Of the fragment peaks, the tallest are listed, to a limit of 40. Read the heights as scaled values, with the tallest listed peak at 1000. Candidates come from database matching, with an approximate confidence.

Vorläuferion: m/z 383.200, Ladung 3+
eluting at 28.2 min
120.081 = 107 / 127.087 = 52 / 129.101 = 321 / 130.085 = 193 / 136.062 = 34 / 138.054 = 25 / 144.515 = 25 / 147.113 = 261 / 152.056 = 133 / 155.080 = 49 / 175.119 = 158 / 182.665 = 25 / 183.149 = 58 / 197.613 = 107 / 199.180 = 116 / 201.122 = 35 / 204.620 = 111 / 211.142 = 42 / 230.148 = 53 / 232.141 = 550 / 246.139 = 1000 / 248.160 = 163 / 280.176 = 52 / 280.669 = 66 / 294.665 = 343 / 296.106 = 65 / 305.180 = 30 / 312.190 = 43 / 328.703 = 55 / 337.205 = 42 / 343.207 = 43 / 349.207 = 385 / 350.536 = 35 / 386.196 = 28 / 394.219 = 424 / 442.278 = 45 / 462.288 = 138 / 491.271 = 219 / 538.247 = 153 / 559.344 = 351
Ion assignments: y1 = 147.113, y2 = 248.160, y3 = 349.207, y4 = 462.288, y5 = 559.344, y5++ = 280.176, y6++ = 328.703, b2 = 155.080, y1-H2O = 129.101, y1-NH3 = 130.085, y2-H2O = 230.148, b4-H3PO4 = 394.219, b4-H3PO4++ = 197.613, b5-H3PO4 = 491.271, b5-H3PO4++ = 246.139, b6-H3PO4++ = 294.665, a2 = 127.087, prec-H3PO4+++ = 350.536, internal-PI-CO = 183.149, internal-PI = 211.142, internal-PIT = 312.190
Sequence: GPRT(+79.97)PPITTK
Reliability: secure, 99%
Other possibilities: none found
PTMs: phosphorylation on T4; Chemical formula: C47H83N14O17P; Theoretical neutral mass: 1146.5798 Da; Bonds covered: 7 of 9; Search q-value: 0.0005; Species: Homo sapiens; Neutral mass: 1146.578 Da

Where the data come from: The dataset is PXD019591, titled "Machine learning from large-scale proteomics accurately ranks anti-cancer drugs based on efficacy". Sample source (organism): Homo sapiens. Proteins were digested with trypsin. Tandem mass spectra were obtained on Q Exactive Plus.